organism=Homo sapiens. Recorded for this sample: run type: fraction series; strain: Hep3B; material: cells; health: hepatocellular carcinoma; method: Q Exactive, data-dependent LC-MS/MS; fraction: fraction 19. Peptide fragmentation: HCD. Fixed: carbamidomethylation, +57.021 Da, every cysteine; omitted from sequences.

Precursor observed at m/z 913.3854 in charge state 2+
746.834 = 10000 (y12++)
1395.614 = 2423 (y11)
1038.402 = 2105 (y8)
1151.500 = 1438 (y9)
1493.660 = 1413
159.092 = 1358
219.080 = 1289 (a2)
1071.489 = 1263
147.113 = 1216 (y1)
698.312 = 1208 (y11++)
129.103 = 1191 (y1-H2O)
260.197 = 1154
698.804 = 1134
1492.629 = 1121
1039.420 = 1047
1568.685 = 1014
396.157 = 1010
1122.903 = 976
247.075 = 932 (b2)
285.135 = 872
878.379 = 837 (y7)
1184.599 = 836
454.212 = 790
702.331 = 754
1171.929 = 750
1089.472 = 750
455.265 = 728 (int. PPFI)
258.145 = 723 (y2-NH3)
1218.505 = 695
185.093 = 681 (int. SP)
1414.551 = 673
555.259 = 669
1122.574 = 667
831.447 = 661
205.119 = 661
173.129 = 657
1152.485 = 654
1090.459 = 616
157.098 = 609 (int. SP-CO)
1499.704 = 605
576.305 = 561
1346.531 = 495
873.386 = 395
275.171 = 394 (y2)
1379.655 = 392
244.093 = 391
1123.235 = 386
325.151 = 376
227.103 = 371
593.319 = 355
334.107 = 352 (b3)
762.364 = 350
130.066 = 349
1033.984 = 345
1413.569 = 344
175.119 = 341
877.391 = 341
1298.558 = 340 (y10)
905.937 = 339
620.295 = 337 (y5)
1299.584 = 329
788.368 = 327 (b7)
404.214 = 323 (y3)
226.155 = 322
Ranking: {"DMSPPFICEETDEQK": "confident, 99%"}
Mods: only the fixed ones
Monoisotopic mass: 1824.7546 Da
Explained intensity: 48%
From protein: EH domain-binding protein 1 (EHBP1, Q8NDI1)
Observed mass: 1824.756 Da